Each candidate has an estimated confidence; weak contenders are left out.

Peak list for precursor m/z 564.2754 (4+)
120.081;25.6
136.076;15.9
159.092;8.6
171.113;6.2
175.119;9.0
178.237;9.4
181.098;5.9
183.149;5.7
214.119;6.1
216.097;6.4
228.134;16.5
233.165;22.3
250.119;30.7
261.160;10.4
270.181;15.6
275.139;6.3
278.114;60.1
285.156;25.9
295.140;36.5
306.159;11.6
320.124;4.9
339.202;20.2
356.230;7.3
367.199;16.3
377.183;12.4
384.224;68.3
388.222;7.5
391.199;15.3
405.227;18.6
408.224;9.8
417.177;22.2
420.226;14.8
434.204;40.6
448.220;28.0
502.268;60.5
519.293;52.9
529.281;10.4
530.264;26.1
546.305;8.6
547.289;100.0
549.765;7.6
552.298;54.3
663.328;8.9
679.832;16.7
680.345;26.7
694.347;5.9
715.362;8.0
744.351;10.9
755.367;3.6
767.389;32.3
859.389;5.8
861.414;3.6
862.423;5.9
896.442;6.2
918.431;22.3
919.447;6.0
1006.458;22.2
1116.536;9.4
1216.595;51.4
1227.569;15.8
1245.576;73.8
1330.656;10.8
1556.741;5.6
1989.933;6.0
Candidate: DKREPEYPTELESQFVMR
Confidence: confident, 99%
Modifications: none
Chemical formula: C98H152N26O33S
Monoisotopic mass: 2253.0736 Da
Precursor neutral mass: 2253.072 Da
Fragment ions:
1245.576,b10
552.298,y4
767.389,y6
680.345,y5
120.081,immonium F
918.431,b7
405.227,y3
679.832,b11^2
136.076,immonium Y
1227.569,b10-18
306.159,y2
744.351,b12^2
529.281,b4
1116.536,b9
175.119,y1
663.328,y5-17
549.765,b9-18^2
896.442,y7
1556.741,b13-18
755.367,b6

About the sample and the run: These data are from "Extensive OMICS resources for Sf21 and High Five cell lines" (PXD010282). Species listed for the study: Spodoptera frugiperda and Trichoplusia ni. Sample details: strain: High Five; material: cells; extract: tryptic peptides, high pH reversed-phase prefractionated; method: MaxQuant Andromeda peak list, HCD FTMS. The protease here was trypsin. The peak lists were processed by MaxQuant, which moves fragments of known charge to their 1+ m/z.